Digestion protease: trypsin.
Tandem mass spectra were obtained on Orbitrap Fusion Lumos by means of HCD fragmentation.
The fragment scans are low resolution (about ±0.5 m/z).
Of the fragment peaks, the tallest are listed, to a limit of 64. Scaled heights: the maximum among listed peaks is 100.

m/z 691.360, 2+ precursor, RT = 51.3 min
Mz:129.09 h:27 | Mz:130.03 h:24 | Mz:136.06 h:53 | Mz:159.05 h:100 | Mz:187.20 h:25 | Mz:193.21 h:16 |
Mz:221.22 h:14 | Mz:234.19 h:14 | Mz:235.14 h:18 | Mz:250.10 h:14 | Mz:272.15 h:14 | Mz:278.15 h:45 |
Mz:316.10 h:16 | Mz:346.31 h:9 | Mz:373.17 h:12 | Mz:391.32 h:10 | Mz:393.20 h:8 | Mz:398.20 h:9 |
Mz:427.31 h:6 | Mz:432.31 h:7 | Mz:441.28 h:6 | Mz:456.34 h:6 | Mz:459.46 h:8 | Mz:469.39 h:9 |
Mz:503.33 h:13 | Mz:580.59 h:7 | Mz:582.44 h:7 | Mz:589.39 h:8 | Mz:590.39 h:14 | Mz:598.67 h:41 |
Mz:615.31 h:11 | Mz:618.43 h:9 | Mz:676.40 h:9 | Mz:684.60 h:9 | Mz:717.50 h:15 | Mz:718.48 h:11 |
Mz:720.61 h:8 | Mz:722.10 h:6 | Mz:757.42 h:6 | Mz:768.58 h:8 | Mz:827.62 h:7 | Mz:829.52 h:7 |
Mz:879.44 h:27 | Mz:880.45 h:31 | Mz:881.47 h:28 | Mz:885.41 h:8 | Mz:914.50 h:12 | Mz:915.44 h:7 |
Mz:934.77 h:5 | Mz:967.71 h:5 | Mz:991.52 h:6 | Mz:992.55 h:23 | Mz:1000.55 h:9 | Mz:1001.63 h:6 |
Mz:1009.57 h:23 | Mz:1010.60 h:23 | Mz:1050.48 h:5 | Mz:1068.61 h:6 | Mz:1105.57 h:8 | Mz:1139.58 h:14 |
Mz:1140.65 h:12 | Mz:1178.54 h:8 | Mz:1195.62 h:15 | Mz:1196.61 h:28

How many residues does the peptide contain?
Peptide length = 11 residues.

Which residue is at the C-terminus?
Lysine, i.e. K.

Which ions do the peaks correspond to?
234.19 -> y2 +SK, 503.33 -> y4 +RL, 618.43 -> y5 +D, 717.50 -> y6 +V, 880.45 -> y7 +Y, 1009.57 -> y8 +E, 1195.62 -> y9 +W, 598.67 -> y9^2+, 187.20 -> b2 +SV, 373.17 -> b3 +W, 879.44 -> b7, 129.09 -> y1-H2O, 991.52 -> y8-H2O, 992.55 -> y8-NH3, 589.39 -> y9-H2O^2+, 136.06 -> imm. Y, 159.05 -> imm. W

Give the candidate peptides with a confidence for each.
SVWEYVDRLSK - almost certain

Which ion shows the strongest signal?
m/z 159.05 is imm. W: the immonium ion of tryptophan.

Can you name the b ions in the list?
b2, b3 and b7.

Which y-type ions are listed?
y2, y4, y5, y6, y7, y8 and y9.